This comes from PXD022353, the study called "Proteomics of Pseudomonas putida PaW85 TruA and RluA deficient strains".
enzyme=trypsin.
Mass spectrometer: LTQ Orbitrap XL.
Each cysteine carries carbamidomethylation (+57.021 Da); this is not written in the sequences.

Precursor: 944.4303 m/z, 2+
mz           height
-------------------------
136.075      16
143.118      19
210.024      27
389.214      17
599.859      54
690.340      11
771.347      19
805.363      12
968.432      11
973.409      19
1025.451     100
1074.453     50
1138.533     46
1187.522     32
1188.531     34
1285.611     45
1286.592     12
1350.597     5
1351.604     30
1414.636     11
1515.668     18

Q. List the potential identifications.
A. VDSATEFLGYDATEGQGK
Certainty: very high, 99%
Not ruled out: none close

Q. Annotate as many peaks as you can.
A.
389.214 → y4+
690.340 → y7+
805.363 → y8+
968.432 → y9+
1025.451 → y10+
1138.533 → y11+
1285.611 → y12+
1414.636 → y13+
1515.668 → y14+
136.075 → imm. Y

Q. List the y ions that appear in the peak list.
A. y4, y7, y8, y9, y10, y11, y12, y13 and y14.

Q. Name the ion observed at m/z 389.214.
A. Ion y4+ is the peak at m/z 389.214: the last 4 residues (GQGK), charge 1+.